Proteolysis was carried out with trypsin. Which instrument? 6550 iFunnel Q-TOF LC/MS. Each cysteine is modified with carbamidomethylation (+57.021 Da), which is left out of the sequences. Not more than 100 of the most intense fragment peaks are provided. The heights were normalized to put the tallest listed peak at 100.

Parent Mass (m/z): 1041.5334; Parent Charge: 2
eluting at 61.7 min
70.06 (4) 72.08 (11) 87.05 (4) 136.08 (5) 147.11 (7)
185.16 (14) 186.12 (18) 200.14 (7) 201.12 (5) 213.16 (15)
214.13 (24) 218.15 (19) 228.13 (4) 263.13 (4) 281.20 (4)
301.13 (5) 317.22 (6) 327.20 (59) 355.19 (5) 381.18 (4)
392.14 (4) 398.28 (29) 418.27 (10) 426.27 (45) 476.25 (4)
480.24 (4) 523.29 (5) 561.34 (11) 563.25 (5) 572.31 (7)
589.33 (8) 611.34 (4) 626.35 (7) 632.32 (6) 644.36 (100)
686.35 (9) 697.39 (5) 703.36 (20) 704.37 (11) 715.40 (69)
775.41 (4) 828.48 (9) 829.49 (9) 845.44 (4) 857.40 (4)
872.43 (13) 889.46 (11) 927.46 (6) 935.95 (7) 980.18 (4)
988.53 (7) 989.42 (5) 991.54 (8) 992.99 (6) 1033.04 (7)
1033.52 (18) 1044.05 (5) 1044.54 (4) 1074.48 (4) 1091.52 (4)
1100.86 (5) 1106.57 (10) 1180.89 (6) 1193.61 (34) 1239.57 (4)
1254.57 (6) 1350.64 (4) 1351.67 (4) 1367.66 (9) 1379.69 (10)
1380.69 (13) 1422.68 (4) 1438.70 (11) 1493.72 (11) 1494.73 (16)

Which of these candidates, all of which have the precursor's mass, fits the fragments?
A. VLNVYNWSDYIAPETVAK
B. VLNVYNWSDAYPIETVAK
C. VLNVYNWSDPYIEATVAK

The answer is A. Matched b and y ions: 21 for A, 16 for B and 15 for C.

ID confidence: very likely, 90%
Interpreted peaks: y_1 = 147.11 | y_2 = 218.15 | y_3 = 317.22 | y_4 = 418.27 | y_6 = 644.36 | y_7 = 715.40 | y_8 = 828.48 | y_9 = 991.54 | y_10 = 1106.57 | y_11 = 1193.61 | y_12 = 1379.69 | y_13 = 1493.72 | b_2 = 213.16 | b_3 = 327.20 | b_4 = 426.27 | b_5 = 589.33 | b_7 = 889.46 | b_9 = 1091.52 | b_10 = 1254.57 | b_11 = 1367.66 | b_12 = 1438.70 | y_2-H2O = 200.14 | y_2-NH3 = 201.12 | y_6-H2O = 626.35 | y_7-H2O = 697.39 | b_5-NH3 = 572.31 | b_6-NH3 = 686.35 | b_7-NH3 = 872.43 | b_9-NH3 = 1074.48 | b_11-NH3 = 1350.64 | a_2 = 185.16 | a_4 = 398.28 | a_5 = 561.34 | int(LN) = 228.13 | int(NW) = 301.13 | imm(P) = 70.06 | imm(V) = 72.08 | imm(N) = 87.05 | imm(Y) = 136.08 | y_12 M+1 = 1380.69 | y_13 M+1 = 1494.73